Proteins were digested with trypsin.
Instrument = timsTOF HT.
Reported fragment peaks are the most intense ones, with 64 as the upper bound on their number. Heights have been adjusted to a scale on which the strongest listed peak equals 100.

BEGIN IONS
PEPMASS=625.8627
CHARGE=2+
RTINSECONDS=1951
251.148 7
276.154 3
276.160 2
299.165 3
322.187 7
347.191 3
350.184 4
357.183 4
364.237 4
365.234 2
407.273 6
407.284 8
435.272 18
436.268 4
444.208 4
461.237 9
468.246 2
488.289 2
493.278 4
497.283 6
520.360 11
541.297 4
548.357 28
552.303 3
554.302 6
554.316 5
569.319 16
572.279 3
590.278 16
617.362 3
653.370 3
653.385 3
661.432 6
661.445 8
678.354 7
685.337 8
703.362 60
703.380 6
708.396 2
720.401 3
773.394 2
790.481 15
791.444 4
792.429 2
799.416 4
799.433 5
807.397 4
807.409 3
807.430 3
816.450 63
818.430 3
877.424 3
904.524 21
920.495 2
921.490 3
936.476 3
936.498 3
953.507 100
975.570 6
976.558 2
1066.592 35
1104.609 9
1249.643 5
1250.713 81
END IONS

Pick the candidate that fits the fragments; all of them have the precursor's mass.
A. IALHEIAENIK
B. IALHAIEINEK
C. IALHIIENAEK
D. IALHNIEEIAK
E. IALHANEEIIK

(C)

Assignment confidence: 99%
Peak assignments: 276.154 y2 | 322.187 ALH internal | 347.191 y3 | 364.237 LHI internal | 435.272 b4 | 444.208 y4-NH3 | 461.237 y4 | 468.246 y8-H2O 2+ | 488.289 b9 2+ | 493.278 HIIE internal | 520.360 a5 | 548.357 b5 | 569.319 y10 2+ | 590.278 y5 | 661.445 b6 | 703.362 y6 | 790.481 b7 | 799.416 y7-NH3 | 816.450 y7 | 904.524 b8 | 936.476 y8-NH3 | 953.507 y8 | 975.570 b9 | 1066.592 y9 | 1104.609 b10 | 1250.713 prec